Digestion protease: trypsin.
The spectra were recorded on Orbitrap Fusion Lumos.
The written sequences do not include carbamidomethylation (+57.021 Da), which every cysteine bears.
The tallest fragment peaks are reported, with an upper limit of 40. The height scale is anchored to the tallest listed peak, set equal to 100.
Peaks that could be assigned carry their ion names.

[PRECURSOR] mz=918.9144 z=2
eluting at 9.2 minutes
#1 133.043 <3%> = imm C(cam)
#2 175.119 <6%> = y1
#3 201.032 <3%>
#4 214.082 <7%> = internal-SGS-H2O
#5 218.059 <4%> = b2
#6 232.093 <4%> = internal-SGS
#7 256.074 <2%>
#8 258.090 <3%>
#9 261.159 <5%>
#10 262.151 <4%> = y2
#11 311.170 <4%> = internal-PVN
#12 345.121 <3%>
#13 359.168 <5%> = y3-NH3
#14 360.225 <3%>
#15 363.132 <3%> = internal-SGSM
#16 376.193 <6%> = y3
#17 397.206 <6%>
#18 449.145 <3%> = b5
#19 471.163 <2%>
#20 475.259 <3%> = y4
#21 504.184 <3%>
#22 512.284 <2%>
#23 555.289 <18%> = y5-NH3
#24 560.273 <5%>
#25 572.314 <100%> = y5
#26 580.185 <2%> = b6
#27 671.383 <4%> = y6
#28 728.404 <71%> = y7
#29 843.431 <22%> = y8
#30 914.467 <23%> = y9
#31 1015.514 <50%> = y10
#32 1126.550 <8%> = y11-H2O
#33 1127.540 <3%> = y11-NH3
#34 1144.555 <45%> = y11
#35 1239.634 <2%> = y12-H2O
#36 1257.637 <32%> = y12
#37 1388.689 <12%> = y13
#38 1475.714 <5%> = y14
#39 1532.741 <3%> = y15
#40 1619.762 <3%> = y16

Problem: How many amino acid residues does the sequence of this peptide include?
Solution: 18 residues.

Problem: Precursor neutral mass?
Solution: 1835.814 Da. Working: subtract the proton mass 1.00728 from the m/z, then multiply by 2.

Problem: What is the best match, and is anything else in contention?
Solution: GCSGSMLETADGVPVNSR (prob. 0.99)

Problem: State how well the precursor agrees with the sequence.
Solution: Theory gives m/z 918.9144; the error is then 0.0 ppm.